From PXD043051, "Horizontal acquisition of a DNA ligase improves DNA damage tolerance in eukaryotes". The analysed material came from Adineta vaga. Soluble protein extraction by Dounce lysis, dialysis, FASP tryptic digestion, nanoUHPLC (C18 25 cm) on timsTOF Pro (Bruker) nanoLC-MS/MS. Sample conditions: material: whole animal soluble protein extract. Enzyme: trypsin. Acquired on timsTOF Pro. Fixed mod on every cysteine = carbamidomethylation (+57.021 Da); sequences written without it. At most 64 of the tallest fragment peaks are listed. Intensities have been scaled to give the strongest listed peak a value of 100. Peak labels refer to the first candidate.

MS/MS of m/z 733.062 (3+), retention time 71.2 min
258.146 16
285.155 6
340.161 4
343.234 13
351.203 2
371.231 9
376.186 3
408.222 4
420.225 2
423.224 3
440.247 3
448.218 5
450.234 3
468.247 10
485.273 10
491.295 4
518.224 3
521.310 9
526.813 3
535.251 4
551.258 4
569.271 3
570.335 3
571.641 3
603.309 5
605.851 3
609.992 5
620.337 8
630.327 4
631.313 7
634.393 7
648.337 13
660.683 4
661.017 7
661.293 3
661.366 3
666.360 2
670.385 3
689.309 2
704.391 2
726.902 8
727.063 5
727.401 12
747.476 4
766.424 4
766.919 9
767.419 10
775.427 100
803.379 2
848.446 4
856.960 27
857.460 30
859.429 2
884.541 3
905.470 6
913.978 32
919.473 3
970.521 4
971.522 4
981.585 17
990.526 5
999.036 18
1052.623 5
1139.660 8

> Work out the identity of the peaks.
351.203 -> y(3)+ +GFK; 408.222 -> y(4)+ +G; 521.310 -> y(5)+ +L; 634.393 -> y(6)+ +I; 747.476 -> y(7)+ +L; 884.541 -> y(8)+ +H; 981.585 -> y(9)+ +P; 491.295 -> y(9)++; 1052.623 -> y(10)+ +A; 526.813 -> y(10)++; 1139.660 -> y(11)+ +S; 570.335 -> y(11)++; 605.851 -> y(12)++ +A; 726.902 -> y(14)++ +NQ; 775.427 -> y(15)++ +P; 856.960 -> y(16)++ +Y; 913.978 -> y(17)++ +N; 970.521 -> y(18)++ +I; 999.036 -> y(19)++ +G; 666.360 -> y(19)+++; 258.146 -> b(3)+ +SLG; 371.231 -> b(4)+ +I; 485.273 -> b(5)+ +N; 648.337 -> b(6)+ +Y; 859.429 -> b(8)+ +PN; 661.366 -> y(13)-NH3++; 766.424 -> y(15)-H2O++; 766.919 -> y(15)-NH3++; 848.446 -> y(16)-NH3++; 905.470 -> y(17)-NH3++; 990.526 -> y(19)-NH3++; 468.247 -> b(5)-NH3+; 630.327 -> b(6)-H2O+; 631.313 -> b(6)-NH3+; 343.234 -> a(4)+; 620.337 -> a(6)+; 727.063 -> precursor-H2O+++; 727.401 -> precursor-NH3+++; 285.155 -> internal-GIN; 340.161 -> internal-PNQ; 448.218 -> internal-GINY; 569.271 -> internal-PNQASA; 767.419 -> y(15)-NH3++ iso1; 857.460 -> y(16)++ iso1

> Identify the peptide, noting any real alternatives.
SLGINYPNQASAPHLILGGFK
Probability correct: 0.99
Runners-up: none close